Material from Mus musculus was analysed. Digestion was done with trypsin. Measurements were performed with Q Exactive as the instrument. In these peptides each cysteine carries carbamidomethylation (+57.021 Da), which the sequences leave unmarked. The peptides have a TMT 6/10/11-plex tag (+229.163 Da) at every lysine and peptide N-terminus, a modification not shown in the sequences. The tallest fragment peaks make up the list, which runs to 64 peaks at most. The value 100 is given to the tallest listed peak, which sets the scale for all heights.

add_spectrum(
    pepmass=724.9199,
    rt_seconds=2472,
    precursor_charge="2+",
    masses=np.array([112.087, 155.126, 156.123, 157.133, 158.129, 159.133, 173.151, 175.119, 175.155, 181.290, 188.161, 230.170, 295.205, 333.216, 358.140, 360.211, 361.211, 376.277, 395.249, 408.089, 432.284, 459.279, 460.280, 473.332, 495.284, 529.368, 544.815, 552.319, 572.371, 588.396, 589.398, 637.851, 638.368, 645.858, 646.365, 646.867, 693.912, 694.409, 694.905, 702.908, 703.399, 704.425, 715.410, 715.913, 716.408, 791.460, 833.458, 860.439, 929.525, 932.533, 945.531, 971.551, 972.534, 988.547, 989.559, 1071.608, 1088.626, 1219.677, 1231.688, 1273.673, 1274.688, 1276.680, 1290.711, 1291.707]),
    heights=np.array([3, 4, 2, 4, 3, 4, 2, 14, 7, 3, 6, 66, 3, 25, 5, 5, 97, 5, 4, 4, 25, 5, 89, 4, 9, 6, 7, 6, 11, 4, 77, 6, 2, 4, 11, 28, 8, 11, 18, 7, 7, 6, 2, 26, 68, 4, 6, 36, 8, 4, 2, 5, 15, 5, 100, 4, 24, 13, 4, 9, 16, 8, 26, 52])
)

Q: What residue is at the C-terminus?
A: The residue is arginine (R).

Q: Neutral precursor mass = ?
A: It comes to 1447.825 Da, via (m/z − 1.00728) × 2.

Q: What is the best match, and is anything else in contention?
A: MVPTSDKGR (99%)

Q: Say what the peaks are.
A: y7 989.559, b1 361.211, b2 460.280, y3 589.398, p-NH3++ 716.408, tag ion 230.170, b6 860.439, p-H2O++ 715.913, a2 432.284, a1 333.216, y8 1088.626, y7-NH3 972.534, y1 175.119, y3-NH3 572.371, y7++ 495.284, y8++ 544.815, y4 704.425, y7-H2O 971.551, y5 791.460, y8-NH3 1071.608, imm. R-NH3 112.087

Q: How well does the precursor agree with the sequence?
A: Theoretical m/z = 724.9184, thus error = +2.0 ppm.